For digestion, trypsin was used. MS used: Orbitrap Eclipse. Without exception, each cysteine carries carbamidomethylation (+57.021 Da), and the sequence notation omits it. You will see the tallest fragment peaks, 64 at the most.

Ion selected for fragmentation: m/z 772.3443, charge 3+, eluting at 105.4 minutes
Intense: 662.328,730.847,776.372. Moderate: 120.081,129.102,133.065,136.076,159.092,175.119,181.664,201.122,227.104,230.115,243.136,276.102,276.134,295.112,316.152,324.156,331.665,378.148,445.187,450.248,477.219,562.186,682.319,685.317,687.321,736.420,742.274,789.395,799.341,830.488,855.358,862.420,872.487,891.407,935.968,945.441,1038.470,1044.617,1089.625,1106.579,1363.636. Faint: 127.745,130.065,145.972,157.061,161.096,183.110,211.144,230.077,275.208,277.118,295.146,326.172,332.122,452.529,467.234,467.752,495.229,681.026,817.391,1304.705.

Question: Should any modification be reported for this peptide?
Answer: No, none to report.

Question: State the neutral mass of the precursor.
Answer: The calculation (m/z − 1.00728) × 3 returns 2314.011 Da.

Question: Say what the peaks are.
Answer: F immonium (120.081); Y immonium (136.076); y1 (175.119); internal LP (211.144); internal PE (227.104); b2 (230.077); internal FQ (276.134); internal PPE (324.156); internal PEV (326.172); y5 2+ (331.665); y3 (450.248); b5-NH3 (562.186); y5 (662.328); y11 2+ (682.319); y12 2+ (730.847); b6 (742.274); y6 (776.372); b7 (855.358); y7 (891.407); y8 (1038.470); y11 (1363.636)

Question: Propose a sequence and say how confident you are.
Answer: NDDSFYLPPEVFDNPDFQR
Confidence: firm, 99%

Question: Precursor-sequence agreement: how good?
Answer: Theoretical m/z = 772.3466, thus error = -2.9 ppm.

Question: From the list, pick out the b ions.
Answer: b2, b6 and b7.

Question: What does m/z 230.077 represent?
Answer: At m/z 230.077 the ion is b2, which denotes the first 2 residues (ND), charge 1+.